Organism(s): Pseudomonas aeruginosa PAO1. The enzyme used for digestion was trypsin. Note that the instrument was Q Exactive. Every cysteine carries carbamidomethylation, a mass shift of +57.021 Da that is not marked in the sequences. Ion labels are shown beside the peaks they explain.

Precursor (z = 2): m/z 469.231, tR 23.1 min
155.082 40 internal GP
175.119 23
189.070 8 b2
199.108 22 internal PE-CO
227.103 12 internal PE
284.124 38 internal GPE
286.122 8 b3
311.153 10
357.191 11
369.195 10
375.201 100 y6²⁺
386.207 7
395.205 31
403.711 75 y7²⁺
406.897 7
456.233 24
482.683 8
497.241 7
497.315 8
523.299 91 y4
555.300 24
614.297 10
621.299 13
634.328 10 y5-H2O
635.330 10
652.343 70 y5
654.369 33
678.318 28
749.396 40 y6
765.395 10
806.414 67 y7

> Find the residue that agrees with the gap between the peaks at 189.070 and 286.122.
A difference of 97.052 is observed; it matches proline (P), residue mass 97.053.

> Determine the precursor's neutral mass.
(m/z − 1.00728) × 2 = 936.447 Da.

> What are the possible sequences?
{"MGPEGYRK": "99%"}

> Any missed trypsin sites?
The number of missed sites is 1: after R7.

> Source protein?
Probable sugar-binding periplasmic protein (PA3190, Q9HZ48), residues 203 to 210.